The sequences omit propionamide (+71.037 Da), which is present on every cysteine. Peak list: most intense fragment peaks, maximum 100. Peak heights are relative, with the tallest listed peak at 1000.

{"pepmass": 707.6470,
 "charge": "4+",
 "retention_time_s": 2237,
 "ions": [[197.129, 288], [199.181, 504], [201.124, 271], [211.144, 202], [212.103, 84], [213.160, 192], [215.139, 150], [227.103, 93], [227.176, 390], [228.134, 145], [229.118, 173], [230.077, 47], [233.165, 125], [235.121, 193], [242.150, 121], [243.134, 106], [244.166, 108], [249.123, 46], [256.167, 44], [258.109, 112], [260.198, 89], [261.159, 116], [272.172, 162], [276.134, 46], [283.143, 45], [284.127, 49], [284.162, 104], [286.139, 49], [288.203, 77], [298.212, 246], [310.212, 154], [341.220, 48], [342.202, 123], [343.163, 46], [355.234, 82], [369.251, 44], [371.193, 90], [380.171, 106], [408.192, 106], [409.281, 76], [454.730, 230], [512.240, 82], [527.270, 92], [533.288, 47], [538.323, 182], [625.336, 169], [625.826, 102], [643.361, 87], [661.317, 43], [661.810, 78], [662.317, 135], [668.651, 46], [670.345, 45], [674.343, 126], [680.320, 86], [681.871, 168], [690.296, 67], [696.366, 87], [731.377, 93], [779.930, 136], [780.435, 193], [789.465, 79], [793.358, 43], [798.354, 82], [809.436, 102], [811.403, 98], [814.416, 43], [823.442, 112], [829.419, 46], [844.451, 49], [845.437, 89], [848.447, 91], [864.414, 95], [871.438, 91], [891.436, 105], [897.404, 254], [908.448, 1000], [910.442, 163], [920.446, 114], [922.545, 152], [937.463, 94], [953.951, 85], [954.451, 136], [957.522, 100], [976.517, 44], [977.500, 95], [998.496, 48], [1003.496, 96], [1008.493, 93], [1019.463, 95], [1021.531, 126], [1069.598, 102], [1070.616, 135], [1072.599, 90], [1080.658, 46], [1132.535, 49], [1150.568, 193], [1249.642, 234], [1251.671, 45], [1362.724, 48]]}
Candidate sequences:
1) IIALGPTGAQFLSPVIVEIPHFASHGR: 99%
PTMs: none
Error: +1.6 ppm
Bond coverage: 14 of 26
From protein: Ankyrin-1 (ANK1, P16157)
What each peak is:
* 908.448 = y8+
* 199.181 = a2+
* 227.176 = b2+
* 298.212 = b3+
* 1249.642 = y11+
* 454.730 = y8++
* 780.435 = y14++ isotope
* 1150.568 = y10+
* 538.323 = int PVIVE
* 625.336 = y11++
* 681.871 = y12++
* 310.212 = int PVI
* 922.545 = b10+
* 779.930 = y14++
* 674.343 = y6+
* 1021.531 = y9+
* 342.202 = int IVE
* 242.150 = int ALG
* 823.442 = y15++
* 891.436 = y8-NH3+
* 284.162 = int SPV
* 1069.598 = b11+
* 811.403 = y7+
* 527.270 = y5+
* 355.234 = int IALG
* 409.281 = int PVIV
* 1362.724 = y12+

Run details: Source species: Homo sapiens. Sample conditions: material: cerebral thrombus; clinical group: acute ischemic stroke with large vessel occlusion; treatment: mechanical thrombectomy; extract: gel portion 130-40 kDa, in-gel tryptic digest. The digesting enzyme was trypsin. Fragmentation was carried out by HCD, with Q Exactive as the instrument.